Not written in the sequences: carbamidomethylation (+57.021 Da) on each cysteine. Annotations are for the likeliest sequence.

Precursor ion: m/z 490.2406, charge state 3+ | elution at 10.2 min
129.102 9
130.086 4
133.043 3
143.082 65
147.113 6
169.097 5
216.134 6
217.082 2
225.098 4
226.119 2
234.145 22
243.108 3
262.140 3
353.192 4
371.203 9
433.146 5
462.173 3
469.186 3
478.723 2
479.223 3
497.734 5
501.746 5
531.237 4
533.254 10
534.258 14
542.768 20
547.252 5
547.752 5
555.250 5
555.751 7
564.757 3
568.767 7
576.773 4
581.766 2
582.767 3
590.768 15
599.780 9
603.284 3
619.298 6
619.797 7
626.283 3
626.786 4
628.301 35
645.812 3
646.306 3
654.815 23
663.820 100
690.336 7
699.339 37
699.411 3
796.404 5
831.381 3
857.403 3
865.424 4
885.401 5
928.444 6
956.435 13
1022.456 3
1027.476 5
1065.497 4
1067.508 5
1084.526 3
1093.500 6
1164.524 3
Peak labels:
y1 +K 147.113
y2 +S 234.145
y3 +H 371.203
y4 +C 531.237
y7 +ATQ 831.381
y9 +PR 1084.526
y9^2+ 542.768
y11^2+ +GN 628.301
y12^2+ +A 663.820
y13^2+ +A 699.339
b2 +AA 143.082
y1-H2O 129.102
y1-NH3 130.086
y2-H2O 216.134
y3-H2O 353.192
y9-NH3 1067.508
y9-NH3^2+ 534.258
y11-H2O^2+ 619.298
y12-H2O^2+ 654.815
y13-H2O^2+ 690.336
int. HS 225.098
int. AGN 243.108
Imm-C(cam) 133.043
y11-H2O^2+ M+1 619.797
Candidate: AAAGNPRATQCHSK [0.99]
Mods: only the fixed ones | Formula: C58H97N23O20S | Intensity explained: 68% | Protein: Talin-1 isoform X1 (LOC113499982, A0A7E5W6Y1) | Location: 1798-1811 | Species: Trichoplusia ni

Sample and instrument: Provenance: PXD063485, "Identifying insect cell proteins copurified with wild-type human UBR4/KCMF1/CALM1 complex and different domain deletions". Species sampled: Trichoplusia ni. Sample conditions: strain: High Five cells; material: purified recombinant human UBR4/KCMF1/CALM1 complex with copurified insect proteins; extract: HisTrap affinity and size-exclusion purification. Protease for the digest: trypsin. Instrument: Orbitrap Exploris 480 (fragmentation by HCD).